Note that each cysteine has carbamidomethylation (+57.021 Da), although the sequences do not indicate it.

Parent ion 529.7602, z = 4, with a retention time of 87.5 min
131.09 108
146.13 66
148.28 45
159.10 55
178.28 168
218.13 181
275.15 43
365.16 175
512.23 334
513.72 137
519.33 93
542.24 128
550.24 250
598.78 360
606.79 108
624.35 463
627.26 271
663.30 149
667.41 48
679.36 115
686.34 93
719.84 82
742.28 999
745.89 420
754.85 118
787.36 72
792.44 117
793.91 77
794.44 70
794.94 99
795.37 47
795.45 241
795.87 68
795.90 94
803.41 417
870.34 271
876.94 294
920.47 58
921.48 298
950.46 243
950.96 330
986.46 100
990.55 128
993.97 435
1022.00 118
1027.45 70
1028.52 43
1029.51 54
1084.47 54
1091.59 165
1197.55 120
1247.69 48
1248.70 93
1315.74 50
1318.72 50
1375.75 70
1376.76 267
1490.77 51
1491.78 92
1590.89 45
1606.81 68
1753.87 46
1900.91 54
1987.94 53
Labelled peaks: z1 at 131.09 | c1 at 146.13 | z2 at 218.13 | z3 at 365.16 | z4 at 512.23 | z8++ at 513.72 | c4 at 519.33 | z9++ at 542.24 | z10++ at 598.78 | c10++ at 624.35 | z5 at 627.26 | z11++ at 663.30 | c5 at 679.36 | z12++ at 719.84 | z6 at 742.28 | c12++ at 745.89 | c6 at 792.44 | c13++ at 803.41 | z7 at 870.34 | c14++ at 876.94 | c7 at 921.48 | c15++ at 950.46 | c15++ isotope at 950.96 | z16++ at 986.46 | c16++ at 993.97 | z8+H at 1027.45 | z9+H at 1084.47 | c9 at 1091.59 | z10+H at 1197.55 | c10 at 1247.69 | c11 at 1375.75 | c12 at 1490.77
Sequences that fit:
#1 KYPICIELGRQDDFM(ox)SK (confident, 99%)
Molecular formula: C92H146N24O29S2 | Matched intensity: 71% | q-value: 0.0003 | Species: Mus musculus | Order not fixed by the main ion series: Y2-I4

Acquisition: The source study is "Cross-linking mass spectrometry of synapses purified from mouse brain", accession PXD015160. Sample origin: Mus musculus. Sample details: material: hippocampal synaptosomes; treatment: DSSO cross-linking. Proteolysis was carried out with trypsin. MS instrument: LTQ Orbitrap | fragmentation: ETD.